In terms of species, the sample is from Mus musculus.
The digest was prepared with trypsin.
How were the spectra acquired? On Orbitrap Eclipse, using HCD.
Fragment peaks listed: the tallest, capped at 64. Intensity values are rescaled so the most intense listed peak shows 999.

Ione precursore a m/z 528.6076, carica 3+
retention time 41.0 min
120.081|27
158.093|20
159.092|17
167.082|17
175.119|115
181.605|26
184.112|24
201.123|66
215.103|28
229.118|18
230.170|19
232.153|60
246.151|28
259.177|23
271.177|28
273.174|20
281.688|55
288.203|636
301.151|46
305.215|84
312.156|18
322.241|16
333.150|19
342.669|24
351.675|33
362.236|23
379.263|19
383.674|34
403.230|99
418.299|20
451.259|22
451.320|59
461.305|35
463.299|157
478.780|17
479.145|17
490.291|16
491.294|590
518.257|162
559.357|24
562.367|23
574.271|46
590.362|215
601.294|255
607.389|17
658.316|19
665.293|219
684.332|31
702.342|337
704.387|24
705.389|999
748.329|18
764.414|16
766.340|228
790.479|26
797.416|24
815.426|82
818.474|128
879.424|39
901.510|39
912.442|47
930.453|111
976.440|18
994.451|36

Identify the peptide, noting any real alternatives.
(tmtpro)-WVDLTM(ox)DDIR [very strong, 99%]

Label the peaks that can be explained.
158.093 y1-NH3; 159.092 imm W; 175.119 y1; 201.123 int DL-CO; 215.103 int VD; 229.118 int DL; 271.177 y2-NH3; 288.203 y2; 301.151 y5-CH4SO^2+; 305.215 tag ion; 333.150 y5^2+; 351.675 y6-CH4SO^2+; 383.674 y6^2+; 403.230 y3; 463.299 a1; 479.145 int TM(ox)DD; 491.294 b1; 518.257 y4; 562.367 a2; 590.362 b2; 601.294 y5-CH4SO; 665.293 y5; 702.342 y6-CH4SO; 705.389 b3; 748.329 y6-H2O; 766.340 y6; 790.479 a4; 815.426 y7-CH4SO; 818.474 b4; 879.424 y7; 901.510 b5-H2O; 930.453 y8-CH4SO; 976.440 y8-H2O; 994.451 y8

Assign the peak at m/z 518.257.
The signal at m/z 518.257 is annotated y4: the last 4 residues (DDIR), charge 1+.

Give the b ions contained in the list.
b1, b2, b3 and b4.